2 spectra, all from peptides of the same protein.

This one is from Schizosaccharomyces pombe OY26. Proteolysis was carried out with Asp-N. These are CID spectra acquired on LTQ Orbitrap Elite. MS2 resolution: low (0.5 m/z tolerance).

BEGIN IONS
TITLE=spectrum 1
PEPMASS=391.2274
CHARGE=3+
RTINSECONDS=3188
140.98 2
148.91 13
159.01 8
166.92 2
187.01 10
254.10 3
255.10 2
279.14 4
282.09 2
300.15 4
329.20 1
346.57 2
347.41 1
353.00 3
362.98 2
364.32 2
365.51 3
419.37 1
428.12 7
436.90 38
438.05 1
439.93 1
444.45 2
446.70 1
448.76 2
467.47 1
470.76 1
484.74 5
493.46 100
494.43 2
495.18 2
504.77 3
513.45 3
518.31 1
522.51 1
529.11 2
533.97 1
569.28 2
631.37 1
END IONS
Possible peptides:
  DALIKIKNEQ: confident
Matched peaks:
y8²⁺ 493.46
y7²⁺ 436.90
b2 187.01
a2 159.01
b3 300.15
y6³⁺ 254.10
b9²⁺ 513.45
y9³⁺ 353.00

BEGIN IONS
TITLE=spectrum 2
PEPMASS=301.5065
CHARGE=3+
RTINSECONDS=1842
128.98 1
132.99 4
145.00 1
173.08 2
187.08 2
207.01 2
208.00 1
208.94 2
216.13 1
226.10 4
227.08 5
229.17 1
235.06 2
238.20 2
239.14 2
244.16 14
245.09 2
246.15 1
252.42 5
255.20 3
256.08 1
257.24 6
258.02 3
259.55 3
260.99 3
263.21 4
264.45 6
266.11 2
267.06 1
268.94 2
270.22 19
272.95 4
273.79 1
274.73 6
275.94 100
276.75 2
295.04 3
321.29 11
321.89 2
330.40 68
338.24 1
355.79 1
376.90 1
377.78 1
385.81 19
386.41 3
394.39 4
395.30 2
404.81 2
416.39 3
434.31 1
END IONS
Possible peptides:
  DQATAKRL: confident
Matched peaks:
y6²⁺ 330.40
y2-H2O 270.22
y6-H2O²⁺ 321.29
y7²⁺ 394.39
b2-H2O 226.10

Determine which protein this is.
Succinate dehydrogenase [ubiquinone] iron-sulfur subunit, mitochondrial (sdh2, P21911).

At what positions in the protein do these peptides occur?
DALIKIKNEQ (79-88), DQATAKRL (226-233).

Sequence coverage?
Together they cover 18 out of 275 residues (7%).